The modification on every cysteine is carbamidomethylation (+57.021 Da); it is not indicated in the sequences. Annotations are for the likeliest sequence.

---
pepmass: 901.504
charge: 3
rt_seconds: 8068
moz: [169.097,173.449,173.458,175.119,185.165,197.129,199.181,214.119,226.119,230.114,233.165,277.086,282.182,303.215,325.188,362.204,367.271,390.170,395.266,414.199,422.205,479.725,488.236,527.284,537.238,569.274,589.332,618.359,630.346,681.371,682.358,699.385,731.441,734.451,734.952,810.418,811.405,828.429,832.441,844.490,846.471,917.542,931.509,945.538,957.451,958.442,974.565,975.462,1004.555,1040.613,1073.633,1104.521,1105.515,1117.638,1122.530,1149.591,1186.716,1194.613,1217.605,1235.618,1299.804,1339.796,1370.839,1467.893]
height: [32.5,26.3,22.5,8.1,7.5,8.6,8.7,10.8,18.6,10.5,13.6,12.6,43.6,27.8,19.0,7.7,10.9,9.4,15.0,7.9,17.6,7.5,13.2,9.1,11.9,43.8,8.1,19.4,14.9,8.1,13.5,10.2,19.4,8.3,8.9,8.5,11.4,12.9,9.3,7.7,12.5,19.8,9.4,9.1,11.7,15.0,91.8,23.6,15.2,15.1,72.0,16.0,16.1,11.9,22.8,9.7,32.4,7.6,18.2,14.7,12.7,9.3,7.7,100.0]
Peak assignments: 303.215 y2+ +RK, 618.359 y5+ +TVD, 731.441 y6+ +L, 917.542 y8+ +SV, 974.565 y9+ +G, 1073.633 y10+ +V, 1186.716 y11+ +I, 1299.804 y12+ +L, 1370.839 y13+ +A, 1467.893 y14+ +P, 734.451 y14++, 226.119 b2+ +QP, 325.188 b3+ +V, 699.385 b6+ +NFL, 828.429 b7+ +E, 975.462 b8+ +M[+15.9949], 1122.530 b9+ +F, 1235.618 b10+ +I, 422.205 b4-NH3+, 569.274 b5-NH3+, 681.371 b6-H2O+, 682.358 b6-NH3+, 810.418 b7-H2O+, 811.405 b7-NH3+, 957.451 b8-H2O+, 958.442 b8-NH3+, 1104.521 b9-H2O+, 1217.605 b10-H2O+, 169.097 internal PA, 197.129 internal PV, 214.119 internal VN, 277.086 internal EM[+15.9949], 282.182 internal IPA, 390.170 internal LEM[+15.9949], 395.266 internal IPAL, 537.238 internal FLEM[+15.9949], 734.952 y14++ isotope, 1105.515 b9-H2O+ isotope
Best candidate: QPVNFLEM[+15.9949]FIPALIVGSVLTVDRK, high
Molecular formula: C125H204N30O34S | Monoisotopic mass: 2701.4877 Da | Share of listed intensity explained: 75% | Cleavages seen: 16 of 23 | Protein match: Bacterial sodium:citrate symporter (citS, D5RB20) | Location: 119-142 | Protein's organism: Fusobacterium nucleatum

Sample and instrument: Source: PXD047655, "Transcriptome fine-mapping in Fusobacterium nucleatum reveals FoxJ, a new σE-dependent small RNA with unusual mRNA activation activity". Sampled organism(s): Fusobacterium nucleatum subsp. nucleatum ATCC 23726. Peptides were produced with trypsin as the protease. The measurements used Orbitrap Fusion as the mass spectrometer and HCD for fragmentation.